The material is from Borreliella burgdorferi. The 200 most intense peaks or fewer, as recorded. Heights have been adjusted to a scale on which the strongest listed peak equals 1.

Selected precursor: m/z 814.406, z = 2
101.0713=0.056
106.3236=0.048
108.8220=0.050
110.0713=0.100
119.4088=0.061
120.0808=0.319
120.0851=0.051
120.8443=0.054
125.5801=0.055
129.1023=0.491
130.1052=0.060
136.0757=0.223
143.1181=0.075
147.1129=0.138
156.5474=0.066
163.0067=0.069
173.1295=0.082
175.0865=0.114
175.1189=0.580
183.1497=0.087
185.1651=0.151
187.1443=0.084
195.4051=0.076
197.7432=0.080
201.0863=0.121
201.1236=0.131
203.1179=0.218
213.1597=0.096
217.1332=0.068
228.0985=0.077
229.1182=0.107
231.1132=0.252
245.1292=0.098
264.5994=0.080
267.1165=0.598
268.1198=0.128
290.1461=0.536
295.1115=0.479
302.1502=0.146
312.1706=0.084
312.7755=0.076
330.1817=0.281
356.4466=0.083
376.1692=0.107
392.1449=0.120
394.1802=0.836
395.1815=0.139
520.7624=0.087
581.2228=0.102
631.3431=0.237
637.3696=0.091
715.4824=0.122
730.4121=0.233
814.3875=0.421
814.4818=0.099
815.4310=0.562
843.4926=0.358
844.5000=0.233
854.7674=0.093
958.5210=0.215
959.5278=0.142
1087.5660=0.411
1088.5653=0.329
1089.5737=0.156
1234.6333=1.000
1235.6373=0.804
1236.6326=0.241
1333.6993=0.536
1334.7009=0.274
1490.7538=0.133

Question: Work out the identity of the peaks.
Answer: 175.1189 = y1, 290.1461 = y2, 631.3431 = y5, 730.4121 = y6, 843.4926 = y7, 958.5210 = y8, 1087.5660 = y9, 1234.6333 = y10, 1333.6993 = y11, 295.1115 = b2, 394.1802 = b3, 231.1132 = b2-CH4SO, 330.1817 = b3-CH4SO, 376.1692 = b3-H2O, 267.1165 = a2, 185.1651 = int(IV-CO), 201.1236 = int(DI-CO), 213.1597 = int(IV), 229.1182 = int(DI), 392.1449 = int(FED), 120.0808 = imm F, 268.1198 = a2 M+1, 395.1815 = b3 M+1, 844.5000 = y7 M+1, 959.5278 = y8 M+1, 1088.5653 = y9 M+1, 1089.5737 = y9 M+2, 1235.6373 = y10 M+1, 1236.6326 = y10 M+2, 1334.7009 = y11 M+1

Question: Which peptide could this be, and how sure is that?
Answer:
1. M(ox)FVFEDIVLLDDR (confidence 0.99)